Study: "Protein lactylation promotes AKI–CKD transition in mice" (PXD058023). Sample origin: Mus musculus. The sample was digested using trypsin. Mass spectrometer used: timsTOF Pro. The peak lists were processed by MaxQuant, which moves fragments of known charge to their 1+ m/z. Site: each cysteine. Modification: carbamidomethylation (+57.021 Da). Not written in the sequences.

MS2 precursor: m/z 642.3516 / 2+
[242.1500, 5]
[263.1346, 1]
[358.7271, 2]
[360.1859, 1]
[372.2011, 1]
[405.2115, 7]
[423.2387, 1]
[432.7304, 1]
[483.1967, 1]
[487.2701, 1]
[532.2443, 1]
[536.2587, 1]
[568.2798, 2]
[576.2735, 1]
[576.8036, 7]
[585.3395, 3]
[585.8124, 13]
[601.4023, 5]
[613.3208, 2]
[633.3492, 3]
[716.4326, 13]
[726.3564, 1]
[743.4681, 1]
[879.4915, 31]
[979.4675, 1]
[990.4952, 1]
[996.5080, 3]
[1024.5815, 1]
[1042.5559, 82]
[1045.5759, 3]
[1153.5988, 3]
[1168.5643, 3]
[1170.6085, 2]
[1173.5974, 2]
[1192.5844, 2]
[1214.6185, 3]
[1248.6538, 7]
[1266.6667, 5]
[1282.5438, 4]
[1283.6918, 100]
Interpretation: LQYYDK[hydroxyisobutyryl]VLR (strong, 85%); or none of these (very weak, 15%)
Formula: C60H94N14O17
Monoisotopic mass: 1282.6921 Da
Error: -2.7 ppm
Bond coverage: 6 of 8
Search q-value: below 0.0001
Source protein: Nuclear pore complex protein Nup160 (Nup160, Q9Z0W3)
Protein positions: 926-934
Protein's organism: Mus musculus
Neutral mass: 1282.689 Da
Order not fixed by the main ion series: K6-V7, L8-R9
Identified fragments: b2 (242.1500), b3 (405.2115), b4 (568.2798), y8-H2O++ (576.8036), y8++ (585.8124), y4 (601.4023), precursor-H2O++ (633.3492), y5 (716.4326), y6 (879.4915), b7-NH3 (979.4675), b7 (996.5080), y7 (1042.5559), y8-NH3 (1153.5988), y8 (1170.6085), precursor (1283.6918)